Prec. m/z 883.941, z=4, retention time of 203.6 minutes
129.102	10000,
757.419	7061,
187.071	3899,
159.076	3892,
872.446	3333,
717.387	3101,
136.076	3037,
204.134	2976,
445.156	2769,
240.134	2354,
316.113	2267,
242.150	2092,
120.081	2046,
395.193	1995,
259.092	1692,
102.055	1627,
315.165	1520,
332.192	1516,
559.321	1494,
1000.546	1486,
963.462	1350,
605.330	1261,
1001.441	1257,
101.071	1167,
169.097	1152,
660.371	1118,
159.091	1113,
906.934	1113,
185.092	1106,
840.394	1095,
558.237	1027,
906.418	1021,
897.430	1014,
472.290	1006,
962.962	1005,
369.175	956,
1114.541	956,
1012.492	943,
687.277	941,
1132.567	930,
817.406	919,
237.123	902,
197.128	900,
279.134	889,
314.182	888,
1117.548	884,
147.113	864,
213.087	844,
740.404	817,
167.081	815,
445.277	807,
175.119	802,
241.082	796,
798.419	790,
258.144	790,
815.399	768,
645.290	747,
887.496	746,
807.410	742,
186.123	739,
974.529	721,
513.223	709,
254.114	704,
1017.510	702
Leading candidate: DAEELEKWIQEKLQIASDENYKDPTNLQGK (very strong, 99%)
Modified residues: none; Molecular formula: C154H242N40O55; Share of listed intensity explained: 67%; Backbone bonds with an ion: 17 of 29; Protein: Spectrin alpha chain, non-erythrocytic 1 (SPTAN1, Q13813); Protein positions: 52-81; Protein's organism: Homo sapiens; Measured neutral mass: 3531.735 Da; Order not shown by the fragments: D1-A2, K7-I9, Q10-K12, L13-I15, A16-Y21
Peak labels: 101.071 immonium Q; 102.055 immonium E; 129.102 y1-H2O; 136.076 immonium Y; 147.113 y1; 159.076 a2; 159.091 immonium W; 185.092 internal-DP-CO; 186.123 y2-H2O; 187.071 b2; 204.134 y2; 213.087 internal-DP; 240.134 internal-EK-H2O; 241.082 internal-EE-H2O; 242.150 internal-IQ; 258.144 internal-EK; 259.092 internal-EE; 314.182 y3-H2O; 315.165 y3-NH3; 316.113 b3; 332.192 y3; 445.156 b4; 445.277 y4; 558.237 b5; 559.321 y5; 660.371 y6; 687.277 b6; 757.419 y7; 840.394 y15++; 872.446 y8; 1000.546 y9; 1017.510 y18++; 1114.541 b9

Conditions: Organism of origin: Homo sapiens. Sample details: material: peripheral blood mononuclear cells; treatment: inflammatory stimulation plus dexamethasone; extract: nuclear proteins; method: Q Exactive LC-MS/MS. Protein cleavage by trypsin. Fragment ions were generated by HCD.